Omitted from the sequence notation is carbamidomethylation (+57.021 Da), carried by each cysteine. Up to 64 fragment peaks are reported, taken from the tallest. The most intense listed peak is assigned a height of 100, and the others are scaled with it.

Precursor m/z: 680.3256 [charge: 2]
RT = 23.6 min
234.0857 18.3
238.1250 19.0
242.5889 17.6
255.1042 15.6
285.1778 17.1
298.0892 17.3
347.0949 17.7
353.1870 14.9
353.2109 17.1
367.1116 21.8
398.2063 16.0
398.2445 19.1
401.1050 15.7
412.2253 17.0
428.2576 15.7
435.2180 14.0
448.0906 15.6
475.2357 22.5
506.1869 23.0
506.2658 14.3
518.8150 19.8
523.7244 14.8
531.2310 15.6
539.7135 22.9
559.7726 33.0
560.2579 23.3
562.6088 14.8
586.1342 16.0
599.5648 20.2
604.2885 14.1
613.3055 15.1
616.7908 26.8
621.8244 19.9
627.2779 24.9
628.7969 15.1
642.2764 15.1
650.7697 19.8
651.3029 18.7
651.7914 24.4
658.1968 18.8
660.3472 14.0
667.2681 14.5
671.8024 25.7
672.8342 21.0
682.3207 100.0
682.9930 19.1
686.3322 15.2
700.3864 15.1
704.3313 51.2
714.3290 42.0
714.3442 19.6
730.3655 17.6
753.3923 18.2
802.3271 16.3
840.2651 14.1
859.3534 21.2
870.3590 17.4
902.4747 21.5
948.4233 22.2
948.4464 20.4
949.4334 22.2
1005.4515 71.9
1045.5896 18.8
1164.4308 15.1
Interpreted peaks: none
Proposed sequence: unidentified
Precursor neutral mass: 1358.637 Da

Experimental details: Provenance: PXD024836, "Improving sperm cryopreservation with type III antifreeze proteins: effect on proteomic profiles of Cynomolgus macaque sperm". Recorded for this sample: organism: Macaca fascicularis; material: sperm. The proteins underwent trypsin digestion. MS used: timsTOF Pro.